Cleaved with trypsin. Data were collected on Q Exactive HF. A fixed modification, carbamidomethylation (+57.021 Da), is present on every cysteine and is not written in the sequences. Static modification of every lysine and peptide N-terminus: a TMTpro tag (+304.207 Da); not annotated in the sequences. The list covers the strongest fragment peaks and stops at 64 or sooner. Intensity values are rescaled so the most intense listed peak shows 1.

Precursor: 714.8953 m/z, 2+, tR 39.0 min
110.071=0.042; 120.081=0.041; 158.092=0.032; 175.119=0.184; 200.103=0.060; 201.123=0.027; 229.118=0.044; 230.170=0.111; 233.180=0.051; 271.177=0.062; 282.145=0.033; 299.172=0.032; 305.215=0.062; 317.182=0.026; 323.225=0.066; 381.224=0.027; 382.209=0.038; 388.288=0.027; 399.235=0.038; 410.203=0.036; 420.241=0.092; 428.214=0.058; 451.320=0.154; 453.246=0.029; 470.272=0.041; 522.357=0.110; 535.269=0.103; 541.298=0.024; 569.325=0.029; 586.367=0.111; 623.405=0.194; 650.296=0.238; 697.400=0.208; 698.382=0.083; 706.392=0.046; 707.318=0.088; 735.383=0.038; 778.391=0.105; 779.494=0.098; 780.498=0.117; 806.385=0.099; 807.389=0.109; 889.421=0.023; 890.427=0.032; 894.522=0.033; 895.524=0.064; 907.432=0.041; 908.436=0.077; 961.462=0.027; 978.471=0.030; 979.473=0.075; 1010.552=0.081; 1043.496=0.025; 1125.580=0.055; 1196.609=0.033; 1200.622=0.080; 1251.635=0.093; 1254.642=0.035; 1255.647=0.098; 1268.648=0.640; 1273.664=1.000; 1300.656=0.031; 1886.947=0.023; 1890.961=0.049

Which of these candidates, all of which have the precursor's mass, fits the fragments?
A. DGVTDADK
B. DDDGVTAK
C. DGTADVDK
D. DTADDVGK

Option B: DDDGVTAK.

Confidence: secure, 99%
Assigned peaks: 305.215 (intact tag), 420.241 (b1), 451.320 (y1), 522.357 (y2), 535.269 (b2), 623.405 (y3), 650.296 (b3), 707.318 (b4), 778.391 (a5), 779.494 (y5), 806.385 (b5), 889.421 (b6-H2O), 894.522 (y6), 907.432 (b6), 978.471 (b7)